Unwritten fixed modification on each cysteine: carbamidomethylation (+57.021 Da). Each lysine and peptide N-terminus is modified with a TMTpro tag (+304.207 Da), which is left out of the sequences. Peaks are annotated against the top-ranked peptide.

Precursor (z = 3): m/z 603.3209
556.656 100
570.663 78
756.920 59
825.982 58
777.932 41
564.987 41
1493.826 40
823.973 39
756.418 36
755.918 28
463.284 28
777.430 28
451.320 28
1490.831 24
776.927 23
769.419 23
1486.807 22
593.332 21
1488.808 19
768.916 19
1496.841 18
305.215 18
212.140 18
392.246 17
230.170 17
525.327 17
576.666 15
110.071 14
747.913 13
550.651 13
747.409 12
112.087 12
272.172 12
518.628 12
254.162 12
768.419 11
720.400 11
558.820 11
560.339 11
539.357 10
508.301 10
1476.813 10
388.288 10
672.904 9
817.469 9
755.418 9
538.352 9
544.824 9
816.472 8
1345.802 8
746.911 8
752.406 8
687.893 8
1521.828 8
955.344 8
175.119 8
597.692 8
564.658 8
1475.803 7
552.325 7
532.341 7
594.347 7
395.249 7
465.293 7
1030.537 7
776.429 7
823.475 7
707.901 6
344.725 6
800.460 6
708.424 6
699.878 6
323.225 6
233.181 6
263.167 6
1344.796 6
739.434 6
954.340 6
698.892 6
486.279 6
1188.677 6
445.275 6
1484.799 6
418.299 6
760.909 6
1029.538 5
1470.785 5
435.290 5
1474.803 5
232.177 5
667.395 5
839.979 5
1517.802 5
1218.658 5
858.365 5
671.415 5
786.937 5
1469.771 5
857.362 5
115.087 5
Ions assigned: precursor-H3PO4+++ (570.663); b8-H3PO4++ (593.332); intact tag (305.215); y4+ (525.327); R-NH3 immonium (112.087); y2+ (272.172); y2-H2O+ (254.162); b7++ (558.820); y4-NH3+ (508.301); y1+ (175.119); b2+ (532.341); y5-H3PO4+ (594.347); b3++ (344.725); b4-NH3+ (800.460); y4++ (263.167); b1+ (418.299); b3-NH3+ (671.415)
Likeliest peptide: LNREVAES[Phospho]PRPR
Reliability: fairly confident
Next best: n/a
Modified residues: phosphorylation on S8 | Molecular formula: C67[13C]7H128N23[15N]2O25P | Theoretical neutral mass: 1806.9426 Da | Matched intensity: 17% | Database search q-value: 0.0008 | Source protein: Pleckstrin homology-like domain family B member 1 (PHLDB1, Q86UU1) | Location: 482-493 | Species: Homo sapiens | Measured neutral mass: 1806.941 Da | Stretches of unproven order: E4-E7, P9-R10

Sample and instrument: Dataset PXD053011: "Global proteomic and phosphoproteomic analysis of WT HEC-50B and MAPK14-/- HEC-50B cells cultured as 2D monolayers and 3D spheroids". organism=Homo sapiens. Experimental condition: strain: HEC-50B; material: cells; time: 12 days culture; extract: phosphopeptides (Fe-NTA enrichment); mixed conditions: wild type and MAPK14 knockout, 2D monolayer and 3D spheroid; fraction: 1. Proteins were cut into peptides with trypsin. How were the spectra acquired? On Orbitrap Exploris 480, using HCD.